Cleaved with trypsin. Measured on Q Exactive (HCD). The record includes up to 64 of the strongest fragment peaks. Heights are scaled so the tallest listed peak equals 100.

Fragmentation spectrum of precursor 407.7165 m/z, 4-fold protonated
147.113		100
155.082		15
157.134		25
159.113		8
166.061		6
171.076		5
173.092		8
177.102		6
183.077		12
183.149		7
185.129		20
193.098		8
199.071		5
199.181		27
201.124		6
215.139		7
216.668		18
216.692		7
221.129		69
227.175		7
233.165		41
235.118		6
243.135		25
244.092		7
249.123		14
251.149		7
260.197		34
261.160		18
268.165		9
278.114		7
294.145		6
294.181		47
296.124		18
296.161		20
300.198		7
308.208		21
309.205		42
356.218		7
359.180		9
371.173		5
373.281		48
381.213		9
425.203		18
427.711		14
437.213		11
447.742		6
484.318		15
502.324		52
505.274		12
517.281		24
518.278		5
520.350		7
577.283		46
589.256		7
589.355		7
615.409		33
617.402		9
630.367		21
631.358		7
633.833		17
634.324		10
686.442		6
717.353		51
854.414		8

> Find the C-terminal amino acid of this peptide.
Residue: lysine (K).

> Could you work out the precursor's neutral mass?
The value is 1626.837 Da, the product of (m/z − 1.00728) and 4.

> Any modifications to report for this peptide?
None.

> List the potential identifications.
TFIIGELHPDDRSK - near certain, 99%

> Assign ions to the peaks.
mz,ion
147.113,y1
221.129,a2
717.353,y6
577.283,y10^2+
427.711,y7^2+
249.123,b2
505.274,y4
437.213,int GELH
359.180,y6^2+
854.414,y7

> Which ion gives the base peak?
That's y1 at m/z 147.113, in other words the last residue (K), charge 1+.